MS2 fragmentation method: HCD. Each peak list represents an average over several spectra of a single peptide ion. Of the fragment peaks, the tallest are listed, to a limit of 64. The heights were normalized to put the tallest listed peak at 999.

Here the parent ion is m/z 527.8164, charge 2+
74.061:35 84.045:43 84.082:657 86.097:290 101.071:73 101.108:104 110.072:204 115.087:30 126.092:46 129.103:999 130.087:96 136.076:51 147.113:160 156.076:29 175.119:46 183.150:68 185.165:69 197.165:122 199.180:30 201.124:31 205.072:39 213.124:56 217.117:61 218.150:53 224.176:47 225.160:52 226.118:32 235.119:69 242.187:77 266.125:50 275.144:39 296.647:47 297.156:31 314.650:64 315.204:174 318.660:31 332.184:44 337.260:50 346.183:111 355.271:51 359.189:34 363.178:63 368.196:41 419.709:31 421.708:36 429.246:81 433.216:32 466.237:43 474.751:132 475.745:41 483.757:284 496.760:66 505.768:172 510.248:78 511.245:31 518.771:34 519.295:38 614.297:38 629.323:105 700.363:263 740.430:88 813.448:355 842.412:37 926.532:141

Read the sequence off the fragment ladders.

From precursor m/z 527.8164 and charge 2+, the neutral mass comes to 1053.618 Da.

Starting from water plus a proton (19.018), the y series reads from the C-terminus:
y1 147.113: +128.095 = K
y2 218.150: +71.037 = A
y3 315.204: +97.054 = P
y4 429.246: +114.042 = N
y6 629.323: +200.077 = possibly A + E, or C + P (order not shown)
y7 700.363: +71.040 = A
y8 813.448: +113.085 = L/I
y9 926.532: +113.084 = L/I
Gap from the last y ion to MH+: 128.09 = K

The b series is read from the N-terminus and starts from a proton (1.007):
b2 242.187: +241.180 = possibly K + L/I (order not shown)
b3 355.271: +113.084 = L/I
b? 740.430: +385.159 = a gap, not read here
Interval from the last b ion to the full peptide (MH+ less H2O): 296.18 = a gap, not read here

The steps fix KLLA[200.077 Da]NPAK, where a mass stands for residues that they leave open. I and L are not distinguished.

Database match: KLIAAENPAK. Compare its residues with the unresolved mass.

- AE: calculated 200.080, observed 200.077
Total: 1053.618 Da calculated, 1053.618 Da from the precursor.

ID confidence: secure, 99%
Peak labels: imm(E-H2O) at 84.05 | imm(K-NH3) at 84.08 | imm(L/I) at 86.10 | a1 at 101.11 | y1-H2O at 129.10 | y1-NH3 at 130.09 | y1 at 147.11 | y2-NH3 at 201.12 | y2 at 218.15 | b2-H2O at 224.18 | b2-NH3 at 225.16 | b2 at 242.19 | y3 at 315.20 | b3-H2O at 337.26 | b3 at 355.27 | y4 at 429.25 | y6 at 629.32 | y7 at 700.36 | b7 at 740.43 | y8 at 813.45 | y9 at 926.53